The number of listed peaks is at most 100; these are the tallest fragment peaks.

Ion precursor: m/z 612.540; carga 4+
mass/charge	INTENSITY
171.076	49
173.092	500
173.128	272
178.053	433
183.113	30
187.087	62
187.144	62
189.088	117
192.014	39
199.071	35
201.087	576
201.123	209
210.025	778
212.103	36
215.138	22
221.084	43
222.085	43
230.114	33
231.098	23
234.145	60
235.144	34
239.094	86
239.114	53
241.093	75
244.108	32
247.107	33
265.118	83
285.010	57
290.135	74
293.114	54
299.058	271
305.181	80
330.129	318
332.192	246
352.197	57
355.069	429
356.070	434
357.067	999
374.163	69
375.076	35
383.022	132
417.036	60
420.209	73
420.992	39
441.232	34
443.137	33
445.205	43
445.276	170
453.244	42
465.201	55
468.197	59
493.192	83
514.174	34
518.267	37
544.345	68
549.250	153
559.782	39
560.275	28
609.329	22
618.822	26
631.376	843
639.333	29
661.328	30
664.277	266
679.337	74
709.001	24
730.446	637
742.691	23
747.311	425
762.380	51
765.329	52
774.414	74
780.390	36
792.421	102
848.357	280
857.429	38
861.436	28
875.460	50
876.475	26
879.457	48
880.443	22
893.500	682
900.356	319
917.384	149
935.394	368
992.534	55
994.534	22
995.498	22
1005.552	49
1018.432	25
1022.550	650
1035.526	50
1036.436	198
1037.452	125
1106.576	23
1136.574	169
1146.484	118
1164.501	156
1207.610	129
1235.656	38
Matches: none found
Neutral mass: 2446.131 Da

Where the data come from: This sample is of Flavobacterium johnsoniae origin. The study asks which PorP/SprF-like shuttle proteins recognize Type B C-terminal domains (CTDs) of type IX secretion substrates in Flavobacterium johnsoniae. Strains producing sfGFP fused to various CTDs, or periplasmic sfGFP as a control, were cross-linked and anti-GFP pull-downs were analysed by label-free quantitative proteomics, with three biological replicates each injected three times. Conditions of this sample: strain: CJ1827 (streptomycin-resistant derivative of ATCC 17061); material: cell lysate; medium: Casitone Yeast Extract (CYE); extract: anti-GFP co-immunoprecipitation after DSSO cross-linking. For digestion, trypsin was used. Instrument | Q Exactive Plus. Note that fragments of known charge are reported as if singly charged.